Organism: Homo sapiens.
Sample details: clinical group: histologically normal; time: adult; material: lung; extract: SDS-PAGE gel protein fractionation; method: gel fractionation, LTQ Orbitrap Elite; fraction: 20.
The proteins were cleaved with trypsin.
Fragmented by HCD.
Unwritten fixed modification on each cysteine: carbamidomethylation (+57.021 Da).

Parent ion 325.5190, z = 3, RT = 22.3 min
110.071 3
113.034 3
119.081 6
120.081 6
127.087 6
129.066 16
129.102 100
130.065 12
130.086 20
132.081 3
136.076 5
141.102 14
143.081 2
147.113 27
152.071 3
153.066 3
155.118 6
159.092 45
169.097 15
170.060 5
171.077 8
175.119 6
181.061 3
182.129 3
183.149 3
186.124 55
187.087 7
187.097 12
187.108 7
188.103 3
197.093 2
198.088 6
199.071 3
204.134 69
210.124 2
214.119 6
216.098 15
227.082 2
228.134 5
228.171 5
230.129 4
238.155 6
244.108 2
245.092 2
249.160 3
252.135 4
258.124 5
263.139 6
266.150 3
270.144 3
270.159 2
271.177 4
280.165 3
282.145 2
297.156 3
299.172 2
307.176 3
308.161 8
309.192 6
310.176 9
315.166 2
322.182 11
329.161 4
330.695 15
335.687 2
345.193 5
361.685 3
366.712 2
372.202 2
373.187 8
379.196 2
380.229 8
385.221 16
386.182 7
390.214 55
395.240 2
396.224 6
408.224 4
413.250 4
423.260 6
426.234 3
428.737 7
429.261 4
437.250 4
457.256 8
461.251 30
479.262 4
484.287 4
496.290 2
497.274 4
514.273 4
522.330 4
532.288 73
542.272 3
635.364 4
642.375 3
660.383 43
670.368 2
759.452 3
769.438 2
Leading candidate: TNVKAAWGK
Conf.: confident
Formula: C44H71N13O12
Theoretical neutral mass: 973.5345 Da
Mass error: +0.7 ppm
Taxon: Homo sapiens
Measured neutral mass: 973.535 Da
Interpreted peaks: 129.102 -> y1-H2O, 130.086 -> y1-NH3, 143.081 -> internal AA, 147.113 -> y1, 159.092 -> imm(W), 186.124 -> y2-H2O, 187.097 -> y3-NH3 2+, 187.108 -> y2-NH3, 188.103 -> a2, 198.088 -> b2-H2O, 199.071 -> b2-NH3, 204.134 -> y2, 214.119 -> internal NV, 216.098 -> b2, 228.171 -> internal VK, 230.129 -> internal AW-CO, 244.108 -> internal WG, 258.124 -> internal AW, 271.177 -> internal KAA, 297.156 -> b3-H2O, 315.166 -> b3, 322.182 -> y6-NH3 2+, 329.161 -> internal AAW, 330.695 -> y6 2+, 372.202 -> y3-H2O, 373.187 -> y3-NH3, 380.229 -> y7 2+, 386.182 -> internal AAWG, 390.214 -> y3, 413.250 -> internal NVKA, 426.234 -> b4-NH3, 428.737 -> y8-NH3 2+, 437.250 -> y8 2+, 457.256 -> internal KAAW, 461.251 -> y4, 496.290 -> b5-H2O, 497.274 -> b5-NH3, 532.288 -> y5, 660.383 -> y6, 759.452 -> y7